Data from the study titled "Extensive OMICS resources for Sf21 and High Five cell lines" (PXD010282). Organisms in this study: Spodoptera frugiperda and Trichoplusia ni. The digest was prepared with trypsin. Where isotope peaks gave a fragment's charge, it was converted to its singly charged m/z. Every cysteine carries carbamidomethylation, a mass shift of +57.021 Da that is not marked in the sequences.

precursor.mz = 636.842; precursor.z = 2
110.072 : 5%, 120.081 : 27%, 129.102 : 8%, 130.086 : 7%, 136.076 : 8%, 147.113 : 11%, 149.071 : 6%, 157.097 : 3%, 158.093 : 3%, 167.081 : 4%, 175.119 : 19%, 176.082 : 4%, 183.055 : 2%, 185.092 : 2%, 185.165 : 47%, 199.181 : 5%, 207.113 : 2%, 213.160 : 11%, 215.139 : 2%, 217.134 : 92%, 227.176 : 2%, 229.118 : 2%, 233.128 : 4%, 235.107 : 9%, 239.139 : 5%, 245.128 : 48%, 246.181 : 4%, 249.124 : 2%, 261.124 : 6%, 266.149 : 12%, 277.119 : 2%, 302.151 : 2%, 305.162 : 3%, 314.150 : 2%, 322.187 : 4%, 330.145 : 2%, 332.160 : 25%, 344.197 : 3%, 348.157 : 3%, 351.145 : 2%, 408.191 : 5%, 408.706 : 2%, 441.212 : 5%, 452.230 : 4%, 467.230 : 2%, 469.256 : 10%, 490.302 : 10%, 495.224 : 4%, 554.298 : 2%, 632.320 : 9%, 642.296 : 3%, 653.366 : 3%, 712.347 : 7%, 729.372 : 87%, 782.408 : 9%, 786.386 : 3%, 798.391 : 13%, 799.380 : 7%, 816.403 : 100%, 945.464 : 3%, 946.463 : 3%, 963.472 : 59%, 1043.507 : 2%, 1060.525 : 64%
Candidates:
#1 LVPFSPYFFR (confidence 0.99)
Mods: none | Backbone bonds with an ion: 8 of 9 | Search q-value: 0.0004 | Residues whose order the peaks leave open: L1-V2
What each peak is: {"120.081": "F immonium", "136.076": "Y immonium", "157.097": "internal SP-CO", "158.093": "y1-NH3", "167.081": "internal SP-H2O", "175.119": "y1", "185.092": "internal SP", "185.165": "a2", "207.113": "internal FS-CO", "213.160": "b2", "217.134": "internal PF-CO", "233.128": "internal PY-CO", "235.107": "internal FS", "245.128": "internal PF", "261.124": "internal PY", "305.162": "y2-NH3", "314.150": "internal PFS-H2O", "322.187": "y2", "330.145": "internal SPY-H2O", "332.160": "internal PFS", "344.197": "internal VPF", "348.157": "internal SPY", "408.191": "internal PYF", "408.706": "y6++", "452.230": "y3-NH3", "469.256": "y3", "495.224": "internal FSPY", "632.320": "y4", "712.347": "y5-NH3", "729.372": "y5", "798.391": "y6-H2O", "799.380": "y6-NH3", "816.403": "y6", "945.464": "y7-H2O", "963.472": "y7", "1043.507": "y8-NH3", "1060.525": "y8"}